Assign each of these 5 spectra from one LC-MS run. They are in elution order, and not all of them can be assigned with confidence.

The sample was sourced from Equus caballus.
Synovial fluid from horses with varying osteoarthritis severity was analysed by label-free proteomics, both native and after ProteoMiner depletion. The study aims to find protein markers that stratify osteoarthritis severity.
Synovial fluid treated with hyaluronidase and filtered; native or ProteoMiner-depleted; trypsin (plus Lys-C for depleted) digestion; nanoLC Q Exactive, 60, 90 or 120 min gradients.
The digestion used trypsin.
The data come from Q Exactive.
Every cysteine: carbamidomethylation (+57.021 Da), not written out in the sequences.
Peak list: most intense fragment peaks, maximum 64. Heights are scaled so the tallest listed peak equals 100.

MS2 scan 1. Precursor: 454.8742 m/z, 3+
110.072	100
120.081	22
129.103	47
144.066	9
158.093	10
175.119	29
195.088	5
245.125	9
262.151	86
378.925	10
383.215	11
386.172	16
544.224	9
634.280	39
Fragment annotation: {"y1": 175.119, "y2": 262.151, "y6": 634.280, "y7++": 386.172, "y11++": 544.224, "y1-NH3": 158.093, "y2-NH3": 245.125, "int. GH": 195.088, "immonium H": 110.072, "immonium F": 120.081}
Proposed peptide: KFGDSGHGAEDSR
Conf.: strong
Other contenders: none close

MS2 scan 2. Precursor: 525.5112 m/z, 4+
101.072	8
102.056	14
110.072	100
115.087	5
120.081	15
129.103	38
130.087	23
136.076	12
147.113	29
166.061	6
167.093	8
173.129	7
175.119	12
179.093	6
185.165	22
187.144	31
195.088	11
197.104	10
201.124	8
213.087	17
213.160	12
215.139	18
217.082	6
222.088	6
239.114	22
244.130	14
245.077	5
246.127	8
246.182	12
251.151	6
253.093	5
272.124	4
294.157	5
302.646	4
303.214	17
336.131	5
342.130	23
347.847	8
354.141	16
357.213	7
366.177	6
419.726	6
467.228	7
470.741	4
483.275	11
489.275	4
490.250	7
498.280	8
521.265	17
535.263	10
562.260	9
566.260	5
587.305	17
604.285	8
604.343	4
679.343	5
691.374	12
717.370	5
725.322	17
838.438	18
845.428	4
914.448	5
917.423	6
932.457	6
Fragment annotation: {"y1": 147.113, "y2": 246.182, "y4": 490.250, "y5": 587.305, "y5++": 294.157, "y8": 917.423, "b2": 239.114, "b3": 354.141, "b4": 467.228, "b5": 604.285, "b5++": 302.646, "b6": 717.370, "b7": 845.428, "b8": 932.457, "b9++": 535.263, "y1-H2O": 129.103, "y1-NH3": 130.087, "y3-H2O": 357.213, "b3-H2O": 336.131, "b8-H2O": 914.448, "int. PDE": 342.130, "int. HDL": 366.177, "immonium Q": 101.072, "immonium E": 102.056, "immonium H": 110.072}
Proposed peptide: THDLHIQSHISENPDEVK
Conf.: moderate
Other contenders: none close

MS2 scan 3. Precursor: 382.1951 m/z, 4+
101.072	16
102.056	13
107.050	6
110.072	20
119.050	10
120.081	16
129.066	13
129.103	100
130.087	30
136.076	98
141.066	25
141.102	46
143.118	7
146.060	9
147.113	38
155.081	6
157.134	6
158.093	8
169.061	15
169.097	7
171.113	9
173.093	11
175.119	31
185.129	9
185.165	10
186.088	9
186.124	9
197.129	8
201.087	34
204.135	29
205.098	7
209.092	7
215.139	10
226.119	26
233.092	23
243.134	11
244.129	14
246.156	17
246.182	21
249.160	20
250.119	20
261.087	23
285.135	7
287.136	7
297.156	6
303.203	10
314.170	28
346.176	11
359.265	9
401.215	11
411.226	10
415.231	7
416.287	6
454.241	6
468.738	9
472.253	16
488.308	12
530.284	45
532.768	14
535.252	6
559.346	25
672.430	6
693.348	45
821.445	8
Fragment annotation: {"y1": 175.119, "y2": 246.156, "y4": 530.284, "y5": 693.348, "y6": 821.445, "y6++": 411.226, "y7++": 468.738, "y9++": 532.768, "b2": 186.088, "b2-NH3": 169.061, "a2": 158.093, "immonium H": 110.072, "immonium F": 120.081, "immonium Y": 136.076}
Proposed peptide: ANYIGADKYFHAR
Conf.: very strong
Other contenders: none close

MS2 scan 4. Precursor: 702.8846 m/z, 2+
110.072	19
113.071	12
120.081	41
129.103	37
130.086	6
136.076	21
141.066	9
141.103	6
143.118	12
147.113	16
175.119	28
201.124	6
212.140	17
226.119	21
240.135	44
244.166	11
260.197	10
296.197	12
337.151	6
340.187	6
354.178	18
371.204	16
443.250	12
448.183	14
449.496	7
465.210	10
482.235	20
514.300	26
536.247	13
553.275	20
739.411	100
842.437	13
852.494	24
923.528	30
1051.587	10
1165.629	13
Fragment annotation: {"y1": 175.119, "y4": 514.300, "y6": 739.411, "y7": 852.494, "y8": 923.528, "y9": 1051.587, "y10": 1165.629, "b2": 240.135, "b3": 354.178, "b4": 482.235, "b5": 553.275, "b3-NH3": 337.151, "b4-NH3": 465.210, "b5-NH3": 536.247, "a2": 212.140, "int. PQ": 226.119, "int. PIE": 340.187}
Proposed peptide: [Delta:H(2)C(2)]-VNNQALPQPIER
Conf.: moderate
Other contenders: none close

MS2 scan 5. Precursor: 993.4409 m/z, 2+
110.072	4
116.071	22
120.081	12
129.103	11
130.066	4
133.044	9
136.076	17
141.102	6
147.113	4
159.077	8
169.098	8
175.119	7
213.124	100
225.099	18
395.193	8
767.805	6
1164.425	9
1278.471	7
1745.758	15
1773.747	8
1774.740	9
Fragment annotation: {"y1": 116.071, "y2": 213.124, "b2": 159.077, "b11": 1164.425, "b12": 1278.471, "b16": 1773.747, "a16": 1745.758, "int. PA-CO": 141.102, "int. PA": 169.098, "immonium C(cam)": 133.044, "b16 M+1": 1774.740}
Proposed peptide: SAECPGPAQEDNPWVLPP, carrying a sodium ion in place of a proton (+21.982 Da) at an undetermined site
Conf.: weak
Other contenders: none close